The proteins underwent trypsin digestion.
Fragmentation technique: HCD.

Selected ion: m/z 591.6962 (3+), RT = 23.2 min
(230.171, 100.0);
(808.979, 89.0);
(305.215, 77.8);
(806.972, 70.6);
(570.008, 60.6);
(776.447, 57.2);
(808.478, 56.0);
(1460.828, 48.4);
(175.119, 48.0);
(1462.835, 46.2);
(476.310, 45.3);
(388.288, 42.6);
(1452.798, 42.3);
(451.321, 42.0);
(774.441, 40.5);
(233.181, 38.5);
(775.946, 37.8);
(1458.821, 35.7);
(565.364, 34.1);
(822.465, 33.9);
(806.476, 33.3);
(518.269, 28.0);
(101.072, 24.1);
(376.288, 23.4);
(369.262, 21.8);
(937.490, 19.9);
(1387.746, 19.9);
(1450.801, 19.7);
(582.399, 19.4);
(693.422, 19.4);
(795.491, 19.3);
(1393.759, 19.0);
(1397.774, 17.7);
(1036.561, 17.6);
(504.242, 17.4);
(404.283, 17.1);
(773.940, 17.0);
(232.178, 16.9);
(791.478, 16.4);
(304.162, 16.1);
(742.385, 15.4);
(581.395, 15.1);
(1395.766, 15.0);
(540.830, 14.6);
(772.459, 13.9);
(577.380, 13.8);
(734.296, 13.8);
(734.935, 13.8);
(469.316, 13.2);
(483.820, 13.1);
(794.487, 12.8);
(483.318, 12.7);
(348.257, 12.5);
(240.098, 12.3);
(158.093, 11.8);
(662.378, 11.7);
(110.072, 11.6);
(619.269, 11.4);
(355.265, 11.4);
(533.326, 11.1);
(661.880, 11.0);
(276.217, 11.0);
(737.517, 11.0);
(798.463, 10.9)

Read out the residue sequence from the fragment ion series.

The precursor sits at m/z 591.6962 with charge 3+, so the neutral mass is 1772.067 Da.

y ions read from the C-terminal end; the starting point is water plus a proton (19.018):
y1 451.321: +432.303 = K(+304.21)
y2 565.364: +114.043 = N
y3 693.422: +128.058 = Q
y4 822.465: +129.043 = E
y5 937.490: +115.025 = D
y6 1036.561: +99.071 = V
Going from the last y ion to the whole peptide (MH+): 736.51 = K(+304.21) with the terminal +304.21

For the matched peptide, (+304.21)-K(+304.21)VDEQNK(+304.21), the calculated mass is 1772.061 Da.

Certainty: 99%
Marked peaks: imm Q (101.072), cleaved tag (305.215), b_1++ (369.262), y_1+ (451.321), b_3++ (476.310), b_4++ (540.830), y_2+ (565.364), b_6++ (661.880), b_6++ isotope (662.378), y_3+ (693.422), b_1+ (737.517), y_4+ (822.465), y_5+ (937.490), y_6+ (1036.561)